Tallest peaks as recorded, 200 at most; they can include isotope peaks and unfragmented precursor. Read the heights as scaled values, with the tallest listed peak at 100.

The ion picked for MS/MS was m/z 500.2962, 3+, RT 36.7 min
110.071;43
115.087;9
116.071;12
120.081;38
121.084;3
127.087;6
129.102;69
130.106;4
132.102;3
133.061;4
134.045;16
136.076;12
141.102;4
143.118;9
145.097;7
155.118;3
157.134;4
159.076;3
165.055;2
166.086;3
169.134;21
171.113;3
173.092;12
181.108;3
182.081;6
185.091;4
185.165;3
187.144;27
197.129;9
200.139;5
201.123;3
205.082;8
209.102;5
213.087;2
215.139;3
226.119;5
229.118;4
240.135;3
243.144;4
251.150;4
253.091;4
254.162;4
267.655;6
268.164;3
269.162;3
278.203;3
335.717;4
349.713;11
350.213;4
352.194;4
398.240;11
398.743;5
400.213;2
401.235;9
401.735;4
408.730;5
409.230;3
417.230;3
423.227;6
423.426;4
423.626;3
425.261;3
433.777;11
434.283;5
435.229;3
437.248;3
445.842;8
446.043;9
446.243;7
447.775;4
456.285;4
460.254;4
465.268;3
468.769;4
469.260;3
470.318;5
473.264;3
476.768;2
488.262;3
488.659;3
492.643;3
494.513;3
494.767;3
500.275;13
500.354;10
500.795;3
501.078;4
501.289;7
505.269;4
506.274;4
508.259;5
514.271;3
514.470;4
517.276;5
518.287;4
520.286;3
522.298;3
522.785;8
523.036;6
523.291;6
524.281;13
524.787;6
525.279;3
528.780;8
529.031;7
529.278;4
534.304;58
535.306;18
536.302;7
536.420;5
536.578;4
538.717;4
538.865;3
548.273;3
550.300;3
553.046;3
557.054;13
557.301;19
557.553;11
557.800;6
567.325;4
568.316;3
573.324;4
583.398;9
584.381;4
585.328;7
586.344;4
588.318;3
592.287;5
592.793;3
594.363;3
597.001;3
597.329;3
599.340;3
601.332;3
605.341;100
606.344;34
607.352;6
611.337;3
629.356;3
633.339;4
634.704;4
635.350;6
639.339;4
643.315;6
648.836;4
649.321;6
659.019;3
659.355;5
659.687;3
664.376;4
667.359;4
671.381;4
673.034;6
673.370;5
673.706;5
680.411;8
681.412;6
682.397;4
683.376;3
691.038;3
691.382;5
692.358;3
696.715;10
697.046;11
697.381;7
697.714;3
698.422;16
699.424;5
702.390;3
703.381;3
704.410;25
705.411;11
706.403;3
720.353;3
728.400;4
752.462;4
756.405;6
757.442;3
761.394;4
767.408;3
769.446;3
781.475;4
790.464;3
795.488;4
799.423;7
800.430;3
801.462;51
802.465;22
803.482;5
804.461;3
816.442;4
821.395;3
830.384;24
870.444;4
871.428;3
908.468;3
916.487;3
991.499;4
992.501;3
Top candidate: NKKVIDPVAPRYV, 0.98
Chemical formula: C69H115N19O18
Calculated mass: 1497.8667 Da
Precursor error: +0.0 ppm
Explained intensity: 32%
Bond coverage: 7 of 12
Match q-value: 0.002
From protein: Bifunctional glutamate/proline--tRNA ligase (EPRS1, P07814)
Protein's organism: Homo sapiens
Precursor neutral mass: 1497.867 Da
Stretches of unproven order: N1-K2, K3-I5, R11-V13
Peak annotations:
- imm. Y, 136.076
- b_2-NH3, 226.119
- b_2, 243.144
- y_4²⁺, 267.655
- internal PVA, 268.164
- b_6²⁺, 349.713
- b_6²⁺ isotope, 350.213
- b_7²⁺, 398.240
- b_7²⁺ isotope, 398.743
- y_7²⁺, 401.235
- y_7²⁺ isotope, 401.735
- y_3, 437.248
- b_8²⁺, 447.775
- internal KVID, 456.285
- internal APRY, 488.262
- y_4-NH3, 517.276
- y_4, 534.304
- y_4 isotope, 535.306
- b_5, 583.398
- y_5-NH3, 588.318
- y_5, 605.341
- y_5 isotope, 606.344
- y_5 2nd isotope, 607.352
- b_6-H2O, 680.411
- b_6-H2O isotope, 681.412
- b_12-H2O²⁺, 682.397
- b_6, 698.422
- b_6 isotope, 699.424
- y_6, 704.410
- y_6 isotope, 705.411
- y_7, 801.462
- y_7 isotope, 802.465
- y_8, 916.487

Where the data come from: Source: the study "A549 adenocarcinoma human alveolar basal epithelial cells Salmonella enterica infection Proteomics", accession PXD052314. Organisms in this study: Escherichia coli and Homo sapiens. Experimental condition: strain: A549; material: cells. Enzyme: none (no digestion step). Peptides were fragmented with HCD and the spectra were recorded on Orbitrap Exploris 480.